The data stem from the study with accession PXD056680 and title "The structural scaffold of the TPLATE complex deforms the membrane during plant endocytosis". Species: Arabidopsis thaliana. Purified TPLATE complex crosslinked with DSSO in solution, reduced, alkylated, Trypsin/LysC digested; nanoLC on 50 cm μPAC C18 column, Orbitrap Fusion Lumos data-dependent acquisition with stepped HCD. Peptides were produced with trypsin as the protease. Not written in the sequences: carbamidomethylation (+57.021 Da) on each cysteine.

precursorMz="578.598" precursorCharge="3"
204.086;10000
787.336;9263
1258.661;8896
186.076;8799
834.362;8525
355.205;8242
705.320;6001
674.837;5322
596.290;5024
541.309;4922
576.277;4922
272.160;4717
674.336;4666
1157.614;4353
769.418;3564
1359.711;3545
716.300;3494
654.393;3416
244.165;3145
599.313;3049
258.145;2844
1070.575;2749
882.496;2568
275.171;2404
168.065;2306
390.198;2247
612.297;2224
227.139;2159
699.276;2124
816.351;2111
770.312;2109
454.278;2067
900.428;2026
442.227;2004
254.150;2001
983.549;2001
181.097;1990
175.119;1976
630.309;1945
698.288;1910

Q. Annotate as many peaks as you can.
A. 275.171 y(2) +QK; 390.198 y(3) +D; 576.277 y(4) +W; 705.320 y(5) +E; 834.362 y(6) +E; 716.300 b(6); 787.336 b(7) +A; 900.428 b(8) +L; 258.145 y(2)-NH3; 816.351 y(6)-H2O; 698.288 b(6)-H2O; 699.276 b(6)-NH3; 770.312 b(7)-NH3

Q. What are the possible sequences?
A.
1. QHFSSEALEEWDQK 0.99

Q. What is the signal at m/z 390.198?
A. m/z 390.198, ion y(3), the last 3 residues (DQK), charge 1+.